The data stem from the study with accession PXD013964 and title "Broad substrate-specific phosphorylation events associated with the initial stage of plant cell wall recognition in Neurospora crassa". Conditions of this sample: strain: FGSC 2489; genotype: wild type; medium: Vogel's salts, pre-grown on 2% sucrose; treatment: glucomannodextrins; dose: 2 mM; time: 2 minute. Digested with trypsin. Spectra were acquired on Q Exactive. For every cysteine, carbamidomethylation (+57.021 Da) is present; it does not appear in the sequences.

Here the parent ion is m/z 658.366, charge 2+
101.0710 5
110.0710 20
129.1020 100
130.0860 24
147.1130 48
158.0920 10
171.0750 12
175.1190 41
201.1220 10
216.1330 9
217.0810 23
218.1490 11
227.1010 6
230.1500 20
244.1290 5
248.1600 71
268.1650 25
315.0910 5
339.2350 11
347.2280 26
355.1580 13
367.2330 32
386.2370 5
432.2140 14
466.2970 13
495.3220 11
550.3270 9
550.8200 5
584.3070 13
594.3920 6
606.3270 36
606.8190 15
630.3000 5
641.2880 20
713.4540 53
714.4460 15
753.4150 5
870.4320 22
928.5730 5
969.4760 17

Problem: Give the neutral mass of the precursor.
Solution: 1314.717 Da, calculated as (m/z − 1.00728) × 2.

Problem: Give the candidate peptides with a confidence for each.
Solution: TDNGSKPVAVVTK (0.99)

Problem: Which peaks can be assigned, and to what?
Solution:
129.1020 y1-H2O+
248.1600 y2+
713.4540 y7+
147.1130 y1+
367.2330 internal-PVAV
347.2280 y3+
268.1650 internal-PVA
130.0860 y1-NH3+
217.0810 b2+
870.4320 b9+
230.1500 y2-H2O+
550.3270 y11++
928.5730 y9+

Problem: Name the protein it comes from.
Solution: Cystathionine beta-synthase (NCU08216, Q7S3M7), residues 503 to 515.